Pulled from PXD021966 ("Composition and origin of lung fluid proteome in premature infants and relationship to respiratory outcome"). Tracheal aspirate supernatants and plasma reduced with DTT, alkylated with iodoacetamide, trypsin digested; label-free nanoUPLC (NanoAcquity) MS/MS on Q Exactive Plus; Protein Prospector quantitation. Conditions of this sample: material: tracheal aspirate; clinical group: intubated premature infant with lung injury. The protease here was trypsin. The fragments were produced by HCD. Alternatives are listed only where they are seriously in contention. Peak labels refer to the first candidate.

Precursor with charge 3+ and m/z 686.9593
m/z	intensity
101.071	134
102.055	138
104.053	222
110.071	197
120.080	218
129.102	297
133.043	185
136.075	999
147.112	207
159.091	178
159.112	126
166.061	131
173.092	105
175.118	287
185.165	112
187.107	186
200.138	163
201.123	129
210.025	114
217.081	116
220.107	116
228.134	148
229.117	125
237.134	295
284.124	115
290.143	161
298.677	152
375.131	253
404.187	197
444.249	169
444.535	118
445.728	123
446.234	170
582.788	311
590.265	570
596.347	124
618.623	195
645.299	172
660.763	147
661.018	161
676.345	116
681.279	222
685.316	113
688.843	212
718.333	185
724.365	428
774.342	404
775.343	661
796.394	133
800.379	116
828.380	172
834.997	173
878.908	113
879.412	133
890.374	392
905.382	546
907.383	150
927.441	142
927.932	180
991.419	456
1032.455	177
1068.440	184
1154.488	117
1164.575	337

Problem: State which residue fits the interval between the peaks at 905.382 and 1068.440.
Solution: The distance between the peaks is 163.058, which fits the residue mass of tyrosine (Y), 163.063.

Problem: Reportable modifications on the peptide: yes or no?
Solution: Affirmative: carbamidomethylation on C4.

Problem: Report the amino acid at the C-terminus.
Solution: It is arginine (R).

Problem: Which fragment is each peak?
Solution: 101.071 imm Q, 102.055 imm E, 104.053 imm M, 133.043 imm C(cam), 136.075 imm Y, 159.091 imm W, 175.118 y1, 201.123 VE-CO internal, 217.081 TD internal, 229.117 VE internal, 290.143 y2, 404.187 y3, 590.265 y4, 645.299 b5, 681.279 precursor-NH3^3, 774.342 b6, 775.343 y6, 890.374 y7, 905.382 b7, 991.419 y8, 1068.440 b8, 1154.488 y9

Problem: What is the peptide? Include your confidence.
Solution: KEQC[Carbamidomethyl]VEMYTDGQWNDR (near certain, 99%)

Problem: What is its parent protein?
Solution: Pulmonary surfactant-associated protein A1 (SFTPA1, Q8IWL2), residues 221 to 236 (other genes whose proteins hold it: 1).

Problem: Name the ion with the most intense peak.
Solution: The peak at m/z 136.075 is imm Y: the immonium ion of tyrosine.

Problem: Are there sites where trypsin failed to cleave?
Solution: After K1; 1 in total.

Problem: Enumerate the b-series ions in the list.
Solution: b5, b6, b7 and b8.